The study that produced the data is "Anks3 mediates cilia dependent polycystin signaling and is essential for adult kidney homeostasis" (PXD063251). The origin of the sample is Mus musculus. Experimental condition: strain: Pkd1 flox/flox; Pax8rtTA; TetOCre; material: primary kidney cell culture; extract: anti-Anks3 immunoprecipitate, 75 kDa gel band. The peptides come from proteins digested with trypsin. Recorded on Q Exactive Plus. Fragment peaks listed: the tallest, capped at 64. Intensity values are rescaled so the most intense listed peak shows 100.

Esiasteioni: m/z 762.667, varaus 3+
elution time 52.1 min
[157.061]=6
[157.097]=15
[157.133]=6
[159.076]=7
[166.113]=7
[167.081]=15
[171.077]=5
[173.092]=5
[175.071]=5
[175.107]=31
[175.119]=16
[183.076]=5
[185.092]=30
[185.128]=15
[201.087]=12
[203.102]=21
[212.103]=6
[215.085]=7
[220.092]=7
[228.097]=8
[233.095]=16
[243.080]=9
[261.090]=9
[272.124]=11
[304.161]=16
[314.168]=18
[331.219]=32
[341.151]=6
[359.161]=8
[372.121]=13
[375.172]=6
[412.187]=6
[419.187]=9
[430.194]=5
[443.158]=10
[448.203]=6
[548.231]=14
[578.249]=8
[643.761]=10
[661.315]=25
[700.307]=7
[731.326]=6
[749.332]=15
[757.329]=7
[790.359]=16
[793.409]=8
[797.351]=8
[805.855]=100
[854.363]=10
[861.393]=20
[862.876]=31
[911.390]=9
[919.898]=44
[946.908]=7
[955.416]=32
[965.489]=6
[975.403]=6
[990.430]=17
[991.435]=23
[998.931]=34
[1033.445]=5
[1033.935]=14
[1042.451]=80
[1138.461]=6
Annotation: none
Leading candidate: unknown
Measured neutral mass: 2284.979 Da